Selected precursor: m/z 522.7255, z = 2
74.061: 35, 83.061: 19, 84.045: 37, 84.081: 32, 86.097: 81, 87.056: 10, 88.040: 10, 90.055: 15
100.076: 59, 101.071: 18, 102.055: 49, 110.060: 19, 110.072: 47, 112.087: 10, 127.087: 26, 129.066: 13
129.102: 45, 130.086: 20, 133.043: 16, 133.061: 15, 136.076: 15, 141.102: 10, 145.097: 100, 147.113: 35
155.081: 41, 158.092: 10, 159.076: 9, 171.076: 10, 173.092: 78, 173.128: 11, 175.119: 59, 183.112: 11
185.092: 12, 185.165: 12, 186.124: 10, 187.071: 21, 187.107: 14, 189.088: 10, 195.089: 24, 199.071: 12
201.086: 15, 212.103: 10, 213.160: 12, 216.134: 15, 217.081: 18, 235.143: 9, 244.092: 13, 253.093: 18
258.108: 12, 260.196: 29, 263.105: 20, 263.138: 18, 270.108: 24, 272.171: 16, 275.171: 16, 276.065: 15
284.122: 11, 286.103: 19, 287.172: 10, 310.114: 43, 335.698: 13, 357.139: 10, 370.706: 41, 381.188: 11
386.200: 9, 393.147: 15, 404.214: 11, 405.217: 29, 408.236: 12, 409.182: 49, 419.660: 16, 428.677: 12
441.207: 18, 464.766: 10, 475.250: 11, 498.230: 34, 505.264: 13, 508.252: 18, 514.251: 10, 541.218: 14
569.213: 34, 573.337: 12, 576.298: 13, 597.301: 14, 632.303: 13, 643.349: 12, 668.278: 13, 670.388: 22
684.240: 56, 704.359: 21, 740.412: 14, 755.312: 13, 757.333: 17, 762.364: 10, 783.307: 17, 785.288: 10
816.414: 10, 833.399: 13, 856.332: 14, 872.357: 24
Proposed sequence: ATDC[Carbamidomethyl]VGHDVA (confidence 0.99)
Modified residues: carbamidomethylation on C4; Elemental formula: C41H65N13O17S; Calculated mass: 1043.4342 Da; Error: +2.1 ppm; Intensity explained: 28%; Cleavages seen: 7 of 9; Peptide ends: one end was not made by the enzyme
Explained peaks: 90.055 y1, 441.207 y4, 498.230 y5, 597.301 y6, 757.333 y7, 872.357 y8, 173.092 b2, 856.332 b8, 155.081 b2-H2O, 270.108 b3-H2O, 419.660 b8-H2O^2, 145.097 a2, 310.114 internal GHD, 409.182 internal VGHD, 74.061 immonium T, 88.040 immonium D, 110.072 immonium H, 133.043 immonium C(cam)

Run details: The biological material was derived from Mus musculus. The sample: genotype: wild type. Digested with trypsin. These are HCD spectra acquired on Q Exactive Plus.